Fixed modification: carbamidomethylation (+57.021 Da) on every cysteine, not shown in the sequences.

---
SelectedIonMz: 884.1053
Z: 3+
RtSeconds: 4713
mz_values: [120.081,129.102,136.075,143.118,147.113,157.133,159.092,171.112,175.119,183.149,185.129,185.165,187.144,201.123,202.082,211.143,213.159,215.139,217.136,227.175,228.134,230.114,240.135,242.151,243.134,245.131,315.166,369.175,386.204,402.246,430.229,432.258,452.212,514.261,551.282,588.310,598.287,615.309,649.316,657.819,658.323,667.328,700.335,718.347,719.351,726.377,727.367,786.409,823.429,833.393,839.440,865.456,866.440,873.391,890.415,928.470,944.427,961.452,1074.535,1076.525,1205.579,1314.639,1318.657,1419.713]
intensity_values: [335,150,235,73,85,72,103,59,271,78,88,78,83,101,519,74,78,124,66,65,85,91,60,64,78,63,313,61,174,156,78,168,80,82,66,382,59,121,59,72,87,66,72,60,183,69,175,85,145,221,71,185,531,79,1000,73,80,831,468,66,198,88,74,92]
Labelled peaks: 890.415: y9, 961.452: y10, 202.082: b2, 1074.535: y11, 588.310: y6, 315.166: b3, 175.119: y1, 833.393: y8, 1205.579: y12, 719.351: y7, 386.204: b4, 402.246: y4, 215.139: internal TL, 615.309: b6, 201.123: internal VT, 1419.713: y14, 230.114: internal QT, 185.129: internal IA, 1314.639: b13-H2O, 228.134: internal NI, 187.144: internal TL-CO, 514.261: b5, 944.427: y10-NH3, 873.391: y9-NH3, 1318.657: y13, 928.470: b9, 143.118: internal AV-CO, 157.133: internal IA-CO, 217.136: internal LM-CO, 242.151: internal LAG, 245.131: internal LM, 369.175: b4-NH3, 171.112: internal AV, 598.287: b6-NH3
Proposed sequence: SNIAQTLAEM(ox)GVTLMLAGNMGEGAVR (very strong, 99%)
Modified residues: oxidation on M10 | Bond coverage: 17 of 25 | Measured neutral mass: 2649.294 Da | Order not shown by the fragments: S1-N2, L7-E9, M10-V12, G21-E22, G23-V25

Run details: Protease used: trypsin. These are HCD spectra acquired on Orbitrap Exploris 480.